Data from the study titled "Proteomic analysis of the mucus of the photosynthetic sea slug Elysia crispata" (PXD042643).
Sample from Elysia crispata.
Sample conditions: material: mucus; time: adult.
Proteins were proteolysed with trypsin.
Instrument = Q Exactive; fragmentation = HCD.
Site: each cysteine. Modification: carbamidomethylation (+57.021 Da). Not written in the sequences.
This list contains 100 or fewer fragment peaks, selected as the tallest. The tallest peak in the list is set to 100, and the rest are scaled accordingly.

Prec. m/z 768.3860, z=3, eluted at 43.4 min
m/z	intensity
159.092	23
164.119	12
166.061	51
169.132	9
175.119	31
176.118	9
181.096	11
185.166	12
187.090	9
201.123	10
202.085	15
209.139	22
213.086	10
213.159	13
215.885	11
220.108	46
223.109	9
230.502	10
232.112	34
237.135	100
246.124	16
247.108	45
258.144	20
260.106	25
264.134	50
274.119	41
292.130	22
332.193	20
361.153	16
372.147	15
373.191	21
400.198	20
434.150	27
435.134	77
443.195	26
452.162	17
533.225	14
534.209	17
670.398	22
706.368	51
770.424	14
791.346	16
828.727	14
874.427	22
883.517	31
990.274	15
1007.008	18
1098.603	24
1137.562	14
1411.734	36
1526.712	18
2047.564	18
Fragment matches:
mz,ion
332.193,y3
670.398,y6
883.517,y8
1098.603,y10
1411.734,y13
706.368,y13^2
292.130,b2
452.162,b3
258.144,y2-17
274.119,b2-18
434.150,b3-18
435.134,b3-17
533.225,b4-18
534.209,b4-17
264.134,a2
373.191,internal CVI
Ranking: {"QYCVILDPTDSQGRPQLGQK": "90%"}
Modified residues: only the fixed ones | Precursor mass error: -0.6 ppm | Intensity explained: 39% | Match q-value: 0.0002 | Order taken from the database: Q1-Y2, V4-D7, P8-D10, S11-Q12, G13-R14, P15-L17, G18-K20